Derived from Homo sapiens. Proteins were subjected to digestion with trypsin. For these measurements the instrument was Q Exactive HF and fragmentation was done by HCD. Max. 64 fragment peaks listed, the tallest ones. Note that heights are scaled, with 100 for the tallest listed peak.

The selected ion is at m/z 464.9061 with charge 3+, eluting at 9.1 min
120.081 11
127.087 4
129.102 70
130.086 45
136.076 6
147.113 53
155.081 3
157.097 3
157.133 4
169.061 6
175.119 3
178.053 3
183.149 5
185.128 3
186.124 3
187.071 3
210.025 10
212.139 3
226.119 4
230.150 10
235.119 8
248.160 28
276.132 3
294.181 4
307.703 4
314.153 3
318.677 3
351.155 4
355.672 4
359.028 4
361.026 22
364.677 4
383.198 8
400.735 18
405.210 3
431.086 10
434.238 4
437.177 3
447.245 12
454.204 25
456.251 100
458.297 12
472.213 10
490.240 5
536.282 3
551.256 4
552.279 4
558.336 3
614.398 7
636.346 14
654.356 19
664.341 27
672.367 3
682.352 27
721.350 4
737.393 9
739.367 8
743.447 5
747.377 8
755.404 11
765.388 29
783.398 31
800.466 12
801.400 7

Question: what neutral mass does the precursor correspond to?
1391.696 Da. Working: subtract the proton mass 1.00728 from the m/z, then multiply by 3.

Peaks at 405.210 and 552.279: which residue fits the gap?
Between the peaks lies a gap of 147.069, matching phenylalanine (F), for which the residue mass is 147.068.

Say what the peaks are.
147.11 (y1); 405.21 (y4); 552.28 (y5); 536.28 (y10^2); 235.12 (b2); 490.24 (b5); 314.15 (b6^2); 364.68 (b7^2); 129.10 (y1-H2O); 130.09 (y1-NH3); 355.67 (b7-H2O^2); 120.08 (imm. F)

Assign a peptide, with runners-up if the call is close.
HPSPAHTLFSGNK
Assignment confidence: confident
Next best: none found